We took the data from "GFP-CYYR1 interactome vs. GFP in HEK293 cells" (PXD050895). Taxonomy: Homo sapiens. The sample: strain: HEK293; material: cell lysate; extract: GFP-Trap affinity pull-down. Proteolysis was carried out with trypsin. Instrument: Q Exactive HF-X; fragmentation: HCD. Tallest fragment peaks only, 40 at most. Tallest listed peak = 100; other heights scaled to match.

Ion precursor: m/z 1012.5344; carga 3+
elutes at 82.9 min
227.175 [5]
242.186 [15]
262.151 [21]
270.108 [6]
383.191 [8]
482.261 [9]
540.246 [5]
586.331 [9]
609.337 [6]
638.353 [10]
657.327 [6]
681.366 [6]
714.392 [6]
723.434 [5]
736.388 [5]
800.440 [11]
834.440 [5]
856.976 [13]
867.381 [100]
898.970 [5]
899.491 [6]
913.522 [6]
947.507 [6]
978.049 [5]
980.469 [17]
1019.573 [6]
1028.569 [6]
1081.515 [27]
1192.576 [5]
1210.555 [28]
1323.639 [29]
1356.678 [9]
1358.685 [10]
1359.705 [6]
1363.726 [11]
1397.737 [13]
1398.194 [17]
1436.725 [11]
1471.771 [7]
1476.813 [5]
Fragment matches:
  227.175 internal LI
  242.186 b2
  262.151 y2
  270.108 internal PGD
  383.191 internal PGDL
  482.261 internal PGDLV
  540.246 y4
  723.434 b7
  800.440 b15^2
  856.976 b16^2
  867.381 y7
  913.522 b17^2
  978.049 b18^2
  980.469 y8
  1019.573 b19-18^2
  1028.569 b19^2
  1081.515 y9
  1210.555 y10
  1323.639 y11
  1436.725 y12
Candidates: {"LKPGDLVGVNKDSYLILETLPTEYDSR": "fairly high, 90%"}
Mass error: -1.6 ppm
Matched intensity: 69%
Backbone bonds with an ion: 10 of 26
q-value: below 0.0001
Species: Homo sapiens
Residues whose order the peaks leave open: L1-K2, P3-V7, G8-L15, P21-E23, Y24-D25, S26-R27